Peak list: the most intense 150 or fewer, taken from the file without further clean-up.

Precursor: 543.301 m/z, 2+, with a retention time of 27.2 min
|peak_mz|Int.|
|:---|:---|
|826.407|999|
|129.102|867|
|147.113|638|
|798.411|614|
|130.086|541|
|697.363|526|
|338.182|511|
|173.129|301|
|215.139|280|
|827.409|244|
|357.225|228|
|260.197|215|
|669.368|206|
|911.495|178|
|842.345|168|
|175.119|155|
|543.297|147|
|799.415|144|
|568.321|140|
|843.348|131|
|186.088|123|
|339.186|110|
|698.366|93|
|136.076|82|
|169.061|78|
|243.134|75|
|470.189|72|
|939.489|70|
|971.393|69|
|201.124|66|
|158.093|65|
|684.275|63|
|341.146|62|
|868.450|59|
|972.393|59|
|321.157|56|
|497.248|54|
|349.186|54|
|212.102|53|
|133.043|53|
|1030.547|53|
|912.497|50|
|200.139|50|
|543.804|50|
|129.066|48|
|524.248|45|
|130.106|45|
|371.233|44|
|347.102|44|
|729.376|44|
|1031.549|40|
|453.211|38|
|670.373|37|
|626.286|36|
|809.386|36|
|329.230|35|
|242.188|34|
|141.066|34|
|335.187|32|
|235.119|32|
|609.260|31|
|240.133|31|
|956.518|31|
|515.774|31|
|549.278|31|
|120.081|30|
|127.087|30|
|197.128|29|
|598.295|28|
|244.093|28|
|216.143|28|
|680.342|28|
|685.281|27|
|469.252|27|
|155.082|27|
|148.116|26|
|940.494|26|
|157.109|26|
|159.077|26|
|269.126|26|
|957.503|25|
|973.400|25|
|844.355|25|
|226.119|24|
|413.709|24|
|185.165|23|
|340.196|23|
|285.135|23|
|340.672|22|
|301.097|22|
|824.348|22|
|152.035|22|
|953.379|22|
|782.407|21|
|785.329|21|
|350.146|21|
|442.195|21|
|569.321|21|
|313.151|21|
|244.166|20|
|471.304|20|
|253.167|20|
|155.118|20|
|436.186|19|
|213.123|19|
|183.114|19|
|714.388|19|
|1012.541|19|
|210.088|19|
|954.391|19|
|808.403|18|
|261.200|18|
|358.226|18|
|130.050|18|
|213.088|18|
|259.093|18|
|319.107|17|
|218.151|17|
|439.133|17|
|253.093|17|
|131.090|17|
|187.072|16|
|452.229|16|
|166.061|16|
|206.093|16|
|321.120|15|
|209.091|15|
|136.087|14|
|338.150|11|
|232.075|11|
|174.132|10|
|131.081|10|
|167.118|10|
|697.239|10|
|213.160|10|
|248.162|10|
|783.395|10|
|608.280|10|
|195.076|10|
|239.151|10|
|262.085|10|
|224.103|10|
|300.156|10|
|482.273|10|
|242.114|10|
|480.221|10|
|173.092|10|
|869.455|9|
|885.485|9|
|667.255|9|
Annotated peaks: y1 +K 147.113 | y2 +I 260.197 | y6 729.376 | y7 +R 885.485 | b2 +SI 201.124 | b3 +R 357.225 | b5 +PN 568.321 | b6 +E 697.363 | b6++ 349.186 | b7 +E 826.407 | b7++ 413.709 | b8 +I 939.489 | y1-H2O 129.102 | y1-NH3 130.086 | y2-H2O 242.188 | y3-H2O 371.233 | y7-NH3 868.450 | b2-H2O 183.114 | b3-NH3 340.196 | b6-NH3 680.342 | b6-NH3++ 340.672 | b7-H2O 808.403 | b7-NH3 809.386 | a2 173.129 | a3 329.230 | a6 669.368 | a7 798.411 | a8 911.495 | internal PN 212.102 | internal NE 244.093 | internal EE 259.093 | internal PNE 341.146 | internal PNEE 470.189 | internal RPNE 497.248 | y1-H2O iso1 130.106 | y1-NH3 iso1 131.090 | y1 iso1 148.116 | a2 iso1 174.132 | y2 iso1 261.200 | b3 iso1 358.226 | b5 iso1 569.321 | a6 iso1 670.373 | b6 iso1 698.366 | a7 iso1 799.415 | b7 iso1 827.409 | y7-NH3 iso1 869.455 | a8 iso1 912.497 | b8 iso1 940.494
Putative peptide: SIRPNEEIK
Match confidence: near certain
Other possibilities: none close
Calculated monoisotopic mass: 1084.5877 Da; Share of listed intensity explained: 63%; Bond coverage: 6 of 8; Protein match: Fibronectin type III domain protein (TDE_0446, Q73QJ7); Location: 349-357; Species: Treponema denticola; Precursor neutral mass: 1084.587 Da; Order not fixed by the main ion series: S1-I2, P4-N5
Probably co-isolated: IEGTC[+57.0215]ADYR (2+), giving y1 175.119 | b2 243.134 | b3 300.156 | y2 338.182 | y3 453.211 | y4 524.248 | y5 684.275 | y6 785.329 | y7 842.345 | y8 971.393

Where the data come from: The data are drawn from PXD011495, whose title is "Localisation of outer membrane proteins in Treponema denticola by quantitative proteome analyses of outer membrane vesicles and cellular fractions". Organism(s): Treponema denticola ATCC 35405. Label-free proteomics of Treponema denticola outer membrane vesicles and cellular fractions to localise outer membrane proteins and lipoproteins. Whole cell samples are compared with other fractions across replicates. Experimental condition: strain: ATCC 35405. Enzyme used for proteolysis: trypsin. Recorded with HCD fragmentation (instrument: Q Exactive).